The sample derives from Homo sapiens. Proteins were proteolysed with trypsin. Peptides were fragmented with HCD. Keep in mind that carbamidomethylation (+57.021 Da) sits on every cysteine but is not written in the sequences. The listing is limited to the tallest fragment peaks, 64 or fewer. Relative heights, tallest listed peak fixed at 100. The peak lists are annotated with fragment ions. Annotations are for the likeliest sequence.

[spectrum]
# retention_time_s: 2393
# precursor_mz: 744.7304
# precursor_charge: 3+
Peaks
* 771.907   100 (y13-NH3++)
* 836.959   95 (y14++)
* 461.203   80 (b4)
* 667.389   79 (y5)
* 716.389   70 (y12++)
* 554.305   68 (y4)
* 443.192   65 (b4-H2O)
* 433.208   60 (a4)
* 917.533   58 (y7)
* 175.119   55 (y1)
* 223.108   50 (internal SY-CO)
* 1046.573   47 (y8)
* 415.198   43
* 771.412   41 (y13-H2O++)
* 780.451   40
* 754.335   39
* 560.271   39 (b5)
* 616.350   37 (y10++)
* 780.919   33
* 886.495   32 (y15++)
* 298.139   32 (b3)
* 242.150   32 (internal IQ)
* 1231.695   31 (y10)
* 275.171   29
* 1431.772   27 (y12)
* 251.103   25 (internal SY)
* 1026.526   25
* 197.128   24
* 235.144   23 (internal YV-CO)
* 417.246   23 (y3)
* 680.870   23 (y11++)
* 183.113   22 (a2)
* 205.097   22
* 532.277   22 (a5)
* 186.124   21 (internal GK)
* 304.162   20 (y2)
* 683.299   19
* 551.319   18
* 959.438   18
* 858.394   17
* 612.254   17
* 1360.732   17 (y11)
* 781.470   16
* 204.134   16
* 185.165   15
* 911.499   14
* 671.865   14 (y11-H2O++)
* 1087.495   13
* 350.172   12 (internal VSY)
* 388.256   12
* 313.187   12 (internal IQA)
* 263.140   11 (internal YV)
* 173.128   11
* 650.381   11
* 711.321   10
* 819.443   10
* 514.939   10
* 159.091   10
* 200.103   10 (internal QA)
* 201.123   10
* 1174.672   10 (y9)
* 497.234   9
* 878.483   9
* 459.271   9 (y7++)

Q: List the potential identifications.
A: [-17.0265]-QVSYVIQAEGKEHIIHLER - 99%